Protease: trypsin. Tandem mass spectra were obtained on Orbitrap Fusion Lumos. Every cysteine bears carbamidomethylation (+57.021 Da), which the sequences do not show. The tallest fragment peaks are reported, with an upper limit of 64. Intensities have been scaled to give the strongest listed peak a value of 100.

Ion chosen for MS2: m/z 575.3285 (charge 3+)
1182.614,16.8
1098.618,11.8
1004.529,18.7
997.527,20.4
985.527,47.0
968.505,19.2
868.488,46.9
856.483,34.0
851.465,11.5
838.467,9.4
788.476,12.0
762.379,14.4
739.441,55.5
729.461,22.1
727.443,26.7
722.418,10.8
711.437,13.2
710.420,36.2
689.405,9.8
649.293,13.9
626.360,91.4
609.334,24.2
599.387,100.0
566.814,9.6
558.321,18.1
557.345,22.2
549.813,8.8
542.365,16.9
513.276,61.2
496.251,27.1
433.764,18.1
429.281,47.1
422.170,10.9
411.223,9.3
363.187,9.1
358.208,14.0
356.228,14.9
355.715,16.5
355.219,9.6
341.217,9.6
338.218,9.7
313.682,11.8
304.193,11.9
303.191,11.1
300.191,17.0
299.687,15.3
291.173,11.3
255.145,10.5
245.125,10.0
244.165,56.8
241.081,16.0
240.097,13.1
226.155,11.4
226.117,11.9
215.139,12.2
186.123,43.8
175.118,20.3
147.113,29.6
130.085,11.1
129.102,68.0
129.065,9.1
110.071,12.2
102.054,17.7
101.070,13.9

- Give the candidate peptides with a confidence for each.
  KQQQILEEQGLGKPK (near certain, 99%)

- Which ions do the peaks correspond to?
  {"y6": 599.387, "b5": 626.360, "y1-H2O": 129.102, "b4": 513.276, "y2": 244.165, "b6": 739.441, "y4": 429.281, "y9": 985.527, "b7": 868.488, "int. GK": 186.123, "y7-NH3": 710.420, "y8": 856.483, "y1": 147.113, "b4-NH3": 496.251, "y7": 727.443, "b5-NH3": 609.334, "b8": 997.527, "y9-NH3": 968.505, "Imm-E": 102.054, "y5": 542.365, "b10": 1182.614, "y7-NH3(2+)": 355.715, "int. GLGK": 356.228, "Imm-Q": 101.070, "b5(2+)": 313.682, "y10": 1098.618, "b7-NH3": 851.465, "y2-H2O": 226.155, "y1-NH3": 130.085, "b6-NH3": 722.418, "y8-H2O": 838.467, "y10(2+)": 549.813}

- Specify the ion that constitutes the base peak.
  m/z 599.387 corresponds to y6, i.e. the last 6 residues (GLGKPK), charge 1+.

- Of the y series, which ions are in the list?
  y1, y2, y4, y5, y6, y7, y8, y9 and y10.

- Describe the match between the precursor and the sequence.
  The expected m/z is 575.3282, making the error +0.5 ppm.